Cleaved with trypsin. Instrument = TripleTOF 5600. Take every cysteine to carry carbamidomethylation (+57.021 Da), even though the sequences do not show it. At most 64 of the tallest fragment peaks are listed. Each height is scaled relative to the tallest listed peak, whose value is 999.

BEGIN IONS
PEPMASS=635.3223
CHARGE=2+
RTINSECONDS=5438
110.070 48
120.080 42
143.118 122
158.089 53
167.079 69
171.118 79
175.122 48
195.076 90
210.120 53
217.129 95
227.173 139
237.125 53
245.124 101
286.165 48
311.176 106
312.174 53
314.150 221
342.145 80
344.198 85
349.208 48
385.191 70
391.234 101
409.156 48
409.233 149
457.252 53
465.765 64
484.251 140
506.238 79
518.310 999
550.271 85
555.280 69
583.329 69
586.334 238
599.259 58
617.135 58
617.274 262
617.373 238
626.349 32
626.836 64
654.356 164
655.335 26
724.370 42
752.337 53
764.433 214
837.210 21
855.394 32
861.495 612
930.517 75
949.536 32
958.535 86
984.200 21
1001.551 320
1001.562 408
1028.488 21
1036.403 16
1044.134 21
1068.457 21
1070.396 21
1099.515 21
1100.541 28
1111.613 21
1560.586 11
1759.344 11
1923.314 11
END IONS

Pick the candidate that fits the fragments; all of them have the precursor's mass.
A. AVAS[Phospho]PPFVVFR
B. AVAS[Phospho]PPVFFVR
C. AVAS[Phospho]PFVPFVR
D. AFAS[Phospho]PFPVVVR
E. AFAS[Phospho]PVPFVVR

C - AVAS[Phospho]PFVPFVR. Count the b and y ions that match: 7 for A, 7 for B, 10 for C, 1 for D and 2 for E.

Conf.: very strong
Marked peaks:
m/z 120.080: Imm-F
m/z 143.118: a2+
m/z 158.089: y1-NH3+
m/z 175.122: y1+
m/z 311.176: b4-H3PO4+
m/z 344.198: internal-PFV
m/z 409.156: b4+
m/z 465.765: y8-H3PO4++
m/z 506.238: y8-NH3++
m/z 518.310: y4+
m/z 550.271: y9++
m/z 586.334: parent-H3PO4++
m/z 617.373: y5+
m/z 654.356: b7-H3PO4+
m/z 752.337: b7+
m/z 764.433: y6+
m/z 861.495: y7+
m/z 930.517: y8-H3PO4+
m/z 1001.562: y9-H3PO4+
m/z 1028.488: y8+
m/z 1099.515: y9+